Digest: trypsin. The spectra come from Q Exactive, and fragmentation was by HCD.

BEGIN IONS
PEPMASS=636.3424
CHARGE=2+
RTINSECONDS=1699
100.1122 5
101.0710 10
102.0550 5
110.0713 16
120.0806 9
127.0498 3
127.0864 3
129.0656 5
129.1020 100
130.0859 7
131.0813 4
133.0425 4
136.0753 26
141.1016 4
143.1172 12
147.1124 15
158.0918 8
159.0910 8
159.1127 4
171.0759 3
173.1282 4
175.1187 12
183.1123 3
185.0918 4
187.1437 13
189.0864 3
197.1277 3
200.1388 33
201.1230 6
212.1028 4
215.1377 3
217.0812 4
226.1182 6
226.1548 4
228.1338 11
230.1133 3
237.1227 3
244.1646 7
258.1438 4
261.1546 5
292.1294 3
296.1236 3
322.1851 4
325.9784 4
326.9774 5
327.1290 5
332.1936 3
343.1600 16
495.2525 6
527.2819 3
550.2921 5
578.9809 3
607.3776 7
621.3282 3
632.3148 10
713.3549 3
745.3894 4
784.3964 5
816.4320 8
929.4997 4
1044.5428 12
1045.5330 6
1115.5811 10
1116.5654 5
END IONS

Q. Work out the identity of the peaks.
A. 110.0713 [immonium H], 129.1020 [a1+], 130.0859 [y1-NH3+], 136.0753 [immonium Y], 147.1124 [y1+], 200.1388 [a2+], 228.1338 [b2+], 261.1546 [y2+], 322.1851 [internal-ALH], 332.1936 [y3+], 343.1600 [b3+], 495.2525 [y4+], 527.2819 [b5+], 632.3148 [y5+], 745.3894 [y6+], 816.4320 [y7+], 1044.5428 [y9+], 1115.5811 [y10+]

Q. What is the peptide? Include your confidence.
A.
#1 (+57.02)-VADIALHYANK (confidence 0.85)

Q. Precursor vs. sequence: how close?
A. We calculate m/z 636.3408, so the error is +2.6 ppm.

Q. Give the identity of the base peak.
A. m/z 129.1020 is labelled a1+, which refers to the first residue (V), charge 1+, minus CO.